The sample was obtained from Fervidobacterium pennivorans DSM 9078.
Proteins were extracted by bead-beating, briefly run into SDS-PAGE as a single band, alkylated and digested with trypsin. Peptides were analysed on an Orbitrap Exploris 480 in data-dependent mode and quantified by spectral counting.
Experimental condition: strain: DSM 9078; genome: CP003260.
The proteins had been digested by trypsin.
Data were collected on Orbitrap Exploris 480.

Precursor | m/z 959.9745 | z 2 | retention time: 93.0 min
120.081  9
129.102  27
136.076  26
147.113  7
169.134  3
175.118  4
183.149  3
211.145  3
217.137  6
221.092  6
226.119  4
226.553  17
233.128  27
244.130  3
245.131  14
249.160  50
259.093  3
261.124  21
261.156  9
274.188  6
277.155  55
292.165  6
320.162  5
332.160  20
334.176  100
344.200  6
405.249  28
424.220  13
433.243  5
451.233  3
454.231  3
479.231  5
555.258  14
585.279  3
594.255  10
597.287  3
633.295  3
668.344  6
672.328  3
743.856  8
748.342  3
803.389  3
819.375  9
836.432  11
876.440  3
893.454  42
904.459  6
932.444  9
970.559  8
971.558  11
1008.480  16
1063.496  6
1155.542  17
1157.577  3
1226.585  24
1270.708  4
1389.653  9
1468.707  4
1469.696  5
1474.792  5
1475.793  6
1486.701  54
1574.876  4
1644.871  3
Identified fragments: 120.081 -> Imm-F; 129.102 -> y(1)-H2O; 136.076 -> Imm-Y; 147.113 -> y(1); 217.137 -> LM-CO internal; 221.092 -> YG internal; 226.119 -> GPA internal; 233.128 -> PY-CO internal; 244.130 -> y(2)-NH3; 245.131 -> LM internal; 249.160 -> a(2); 261.124 -> PY internal; 261.156 -> y(2); 277.155 -> b(2); 320.162 -> YGV internal; 332.160 -> PYA internal; 334.176 -> b(3); 405.249 -> a(4); 424.220 -> y(3); 433.243 -> b(4); 479.231 -> PYAF internal; 555.258 -> y(4); 594.255 -> PYAFD internal; 668.344 -> y(5); 743.856 -> y(13)^2; 836.432 -> y(7); 893.454 -> y(8); 1008.480 -> y(9); 1155.542 -> y(10); 1226.585 -> y(11); 1389.653 -> y(12); 1486.701 -> y(13)
Best match: LYGVPYAFDGPALMYNK (weak, 50%) or IYGVPYAFDGPALMYNK (weak, 50%)
The sequence fits with Ile and with Leu.
Measured neutral mass: 1917.934 Da